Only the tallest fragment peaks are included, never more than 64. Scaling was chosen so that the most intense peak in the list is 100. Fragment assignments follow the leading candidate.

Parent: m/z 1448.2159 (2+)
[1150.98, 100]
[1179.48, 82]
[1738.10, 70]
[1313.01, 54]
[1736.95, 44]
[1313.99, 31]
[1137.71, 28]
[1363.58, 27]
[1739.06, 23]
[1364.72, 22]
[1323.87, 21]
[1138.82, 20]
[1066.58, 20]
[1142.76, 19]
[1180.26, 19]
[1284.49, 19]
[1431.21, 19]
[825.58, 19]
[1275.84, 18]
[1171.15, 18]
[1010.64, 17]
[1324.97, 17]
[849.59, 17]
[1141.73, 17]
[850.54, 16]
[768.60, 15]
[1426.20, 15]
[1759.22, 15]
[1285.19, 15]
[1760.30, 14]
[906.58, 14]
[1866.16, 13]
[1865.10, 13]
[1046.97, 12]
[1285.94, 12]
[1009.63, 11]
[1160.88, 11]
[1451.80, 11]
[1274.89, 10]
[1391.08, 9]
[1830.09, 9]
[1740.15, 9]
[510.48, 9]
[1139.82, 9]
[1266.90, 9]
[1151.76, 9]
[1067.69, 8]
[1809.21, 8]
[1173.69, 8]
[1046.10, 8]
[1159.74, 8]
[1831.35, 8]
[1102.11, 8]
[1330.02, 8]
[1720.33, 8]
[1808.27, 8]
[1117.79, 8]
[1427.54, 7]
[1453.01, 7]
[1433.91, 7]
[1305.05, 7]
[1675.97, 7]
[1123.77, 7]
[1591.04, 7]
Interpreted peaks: y8 (768.60), y9 +G (825.58), y11 +PS (1009.63), y12 +G (1066.58), y13 +A (1137.71), y15 +GE (1323.87), y16 +K (1451.80), y19 +P(ox)GD (1736.95), y21 +GA (1865.10), y25++ (1102.11), y26++ +P (1150.98), y27++ +G (1179.48), y29++ +PI (1284.49), y30++ +G (1313.01), b14 (1159.74), b21 (1830.09), y16-H2O (1433.91), b14-H2O (1141.73), y12 M+1 (1067.69), y13 M+1 (1138.82), y15 M+1 (1324.97), y21 M+1 (1866.16)
Possible peptides:
1) GLTGPIGPP(ox)GPAGAP(ox)GDKGEAGPSGPP(ox)GPTGAR (prob. 60%)
Measured neutral mass: 2894.417 Da

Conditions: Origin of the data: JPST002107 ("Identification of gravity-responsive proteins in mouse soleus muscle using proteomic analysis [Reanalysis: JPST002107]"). Sample organism: Mus musculus. Sample details: strain: C57BL/6J; material: soleus muscle; treatment: hypergravity. The peptides come from proteins digested with trypsin. The spectra were recorded on LTQ Orbitrap Elite. MS2 resolution: low (0.5 m/z tolerance).